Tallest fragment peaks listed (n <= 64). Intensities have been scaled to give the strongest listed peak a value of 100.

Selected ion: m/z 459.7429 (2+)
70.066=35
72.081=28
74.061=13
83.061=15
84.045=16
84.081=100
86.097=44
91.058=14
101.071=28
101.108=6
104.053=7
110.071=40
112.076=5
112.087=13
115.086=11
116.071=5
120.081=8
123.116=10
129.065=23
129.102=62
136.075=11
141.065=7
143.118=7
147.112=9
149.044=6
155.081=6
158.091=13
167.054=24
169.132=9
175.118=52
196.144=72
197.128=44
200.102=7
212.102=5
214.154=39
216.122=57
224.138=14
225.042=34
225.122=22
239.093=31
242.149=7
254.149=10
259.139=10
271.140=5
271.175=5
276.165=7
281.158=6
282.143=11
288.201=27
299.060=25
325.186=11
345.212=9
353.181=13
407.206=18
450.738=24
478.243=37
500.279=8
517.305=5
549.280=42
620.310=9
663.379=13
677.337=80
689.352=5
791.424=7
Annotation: 175.12 (y1 +R), 276.17 (y2 +T), 407.21 (y3 +M), 478.24 (y4 +A), 549.28 (y5 +A), 677.34 (y7 +GA), 242.15 (b2 +QL), 158.09 (y1-NH3), 259.14 (y2-NH3), 224.14 (b2-H2O), 225.12 (b2-NH3), 281.16 (b3-H2O), 282.14 (b3-NH3), 353.18 (b4-NH3), 101.07 (a1), 214.15 (a2), 271.18 (a3), 450.74 (precursor-H2O(2+)), 200.10 (GAA internal), 271.14 (GAAA internal), 74.06 (imm(T)), 84.05 (imm(Q-NH3)), 86.10 (imm(L/I)), 104.05 (imm(M)), 112.09 (imm(R-NH3))
Top hit: QLGAAAMTR, confident
Modifications: none | Chemical formula: C37H67N13O12S | Monoisotopic mass: 917.4753 Da | Bond coverage: 6 of 8 | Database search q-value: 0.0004 | Protein's organism: Nitrospira moscoviensis | Observed mass: 917.471 Da | Residues whose order the peaks leave open: Q1-L2, G3-A4

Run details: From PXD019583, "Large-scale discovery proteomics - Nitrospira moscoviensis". The material is from Nitrospira moscoviensis. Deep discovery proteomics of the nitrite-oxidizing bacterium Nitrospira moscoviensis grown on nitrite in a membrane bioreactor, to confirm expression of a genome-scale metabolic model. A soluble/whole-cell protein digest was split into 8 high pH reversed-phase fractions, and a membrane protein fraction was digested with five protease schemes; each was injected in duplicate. Recorded for this sample: run type: fraction series; strain: M-1; genome: NZ_CP011801.1; material: cells; medium: NOB mineral salts medium with nitrite; setting: membrane bioreactor, steady state; extract: soluble protein fraction, high pH reversed-phase fractionated; fraction: high pH fraction 3. The digest was prepared with trypsin. For these measurements the instrument was Q Exactive.